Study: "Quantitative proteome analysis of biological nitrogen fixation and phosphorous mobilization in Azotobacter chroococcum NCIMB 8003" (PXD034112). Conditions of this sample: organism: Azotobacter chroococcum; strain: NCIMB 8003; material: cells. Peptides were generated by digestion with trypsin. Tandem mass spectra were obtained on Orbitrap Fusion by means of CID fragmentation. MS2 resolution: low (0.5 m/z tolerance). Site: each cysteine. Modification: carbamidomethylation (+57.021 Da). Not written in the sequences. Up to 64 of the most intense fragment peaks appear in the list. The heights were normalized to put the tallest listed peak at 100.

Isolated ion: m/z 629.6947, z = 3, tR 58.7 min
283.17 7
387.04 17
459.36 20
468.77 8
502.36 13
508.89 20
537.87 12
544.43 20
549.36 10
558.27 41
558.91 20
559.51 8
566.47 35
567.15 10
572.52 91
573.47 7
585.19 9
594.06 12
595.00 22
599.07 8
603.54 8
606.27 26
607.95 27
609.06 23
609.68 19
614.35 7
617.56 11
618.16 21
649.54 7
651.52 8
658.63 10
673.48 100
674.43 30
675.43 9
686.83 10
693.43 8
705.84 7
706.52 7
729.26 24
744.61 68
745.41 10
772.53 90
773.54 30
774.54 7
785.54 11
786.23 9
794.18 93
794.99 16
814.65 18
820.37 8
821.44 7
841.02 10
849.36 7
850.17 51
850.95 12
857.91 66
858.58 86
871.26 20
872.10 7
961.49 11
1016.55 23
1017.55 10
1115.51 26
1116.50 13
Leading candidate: TSELAKVDGDVVTLQALK, probability 0.99
Modifications: none; Elemental formula: C82H143N21O29; Theoretical neutral mass: 1886.0361 Da; Matched intensity: 51%; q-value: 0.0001; Precursor neutral mass: 1886.062 Da; Residues the ladder does not order: T1-S2, L4-A5, K6-D10, Q15-A16
Peak annotations:
387.04: y7^2
459.36: y4
502.36: b5
508.89: b10^2
549.36: b11-H2O^2
558.27: b11^2
567.15: y16^3
572.52: y5
573.47: y5 M+1
599.07: b12-H2O^2
607.95: b12^2
649.54: b13-H2O^2
658.63: b13^2
673.48: y6
674.43: y6 M+1
693.43: y13^2
705.84: b14-H2O^2
729.26: y14^2 or b7
772.53: y7
773.54: y7 M+1
785.54: y15^2
814.65: b16^2
850.17: y16^2
871.26: b17^2
1016.55: b10
1017.55: b10 M+1
1115.51: b11
1116.50: b11 M+1